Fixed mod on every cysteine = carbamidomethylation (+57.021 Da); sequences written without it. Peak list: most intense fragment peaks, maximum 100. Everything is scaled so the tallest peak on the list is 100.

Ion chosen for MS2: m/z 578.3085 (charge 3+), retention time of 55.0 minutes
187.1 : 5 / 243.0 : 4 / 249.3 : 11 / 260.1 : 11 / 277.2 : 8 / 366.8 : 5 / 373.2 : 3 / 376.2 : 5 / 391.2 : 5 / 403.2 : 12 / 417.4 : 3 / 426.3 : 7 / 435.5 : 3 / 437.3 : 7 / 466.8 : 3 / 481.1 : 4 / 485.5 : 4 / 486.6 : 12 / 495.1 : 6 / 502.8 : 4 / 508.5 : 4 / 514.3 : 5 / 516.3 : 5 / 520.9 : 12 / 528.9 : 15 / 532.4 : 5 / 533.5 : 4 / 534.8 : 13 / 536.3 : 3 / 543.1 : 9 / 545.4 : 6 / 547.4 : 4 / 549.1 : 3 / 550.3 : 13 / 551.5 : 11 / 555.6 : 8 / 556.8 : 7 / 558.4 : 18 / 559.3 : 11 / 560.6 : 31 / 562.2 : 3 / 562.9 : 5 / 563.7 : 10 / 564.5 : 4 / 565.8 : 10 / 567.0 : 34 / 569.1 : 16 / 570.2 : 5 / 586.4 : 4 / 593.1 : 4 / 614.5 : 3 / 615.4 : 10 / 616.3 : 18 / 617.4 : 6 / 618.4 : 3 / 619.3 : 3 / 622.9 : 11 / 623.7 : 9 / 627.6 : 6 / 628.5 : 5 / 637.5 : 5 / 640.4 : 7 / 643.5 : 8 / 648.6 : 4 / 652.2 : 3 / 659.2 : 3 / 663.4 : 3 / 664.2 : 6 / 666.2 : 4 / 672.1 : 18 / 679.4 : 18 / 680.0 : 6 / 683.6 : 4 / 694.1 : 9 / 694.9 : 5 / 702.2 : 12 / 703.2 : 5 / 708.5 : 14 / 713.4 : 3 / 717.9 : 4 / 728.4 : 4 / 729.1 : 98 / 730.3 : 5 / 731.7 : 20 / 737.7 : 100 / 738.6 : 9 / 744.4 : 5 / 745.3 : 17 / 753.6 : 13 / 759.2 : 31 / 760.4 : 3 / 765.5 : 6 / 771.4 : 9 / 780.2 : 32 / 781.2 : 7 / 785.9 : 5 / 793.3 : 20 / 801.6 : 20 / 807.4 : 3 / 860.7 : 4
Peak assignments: 260.1 -> b2 | 391.2 -> b3 | 403.2 -> y3 | 534.8 -> y13³⁺ | 550.3 -> b9-H2O²⁺ | 615.4 -> y10²⁺ | 616.3 -> y5 or b10²⁺ | 672.1 -> y11²⁺ | 737.7 -> y12²⁺ | 745.3 -> y6 or b6 | 780.2 -> b13²⁺ | 801.6 -> y13²⁺
Hits: {"MQMLKLDKENVLDR": "99%"}
Elemental formula: C73H129N21O23S2
Error: +1.4 ppm
Matched intensity: 26%
Protein's organism: Mus musculus
Order not fixed by the main ion series: K5-V11, L12-D13

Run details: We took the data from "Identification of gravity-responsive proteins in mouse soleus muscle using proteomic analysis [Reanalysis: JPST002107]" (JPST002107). Taxon: Mus musculus. Experimental condition: strain: C57BL/6J; material: soleus muscle; treatment: hypergravity. The proteins had been digested by trypsin. Measurements were performed with LTQ Orbitrap Elite as the instrument. The fragment scans are low resolution (about ±0.5 m/z).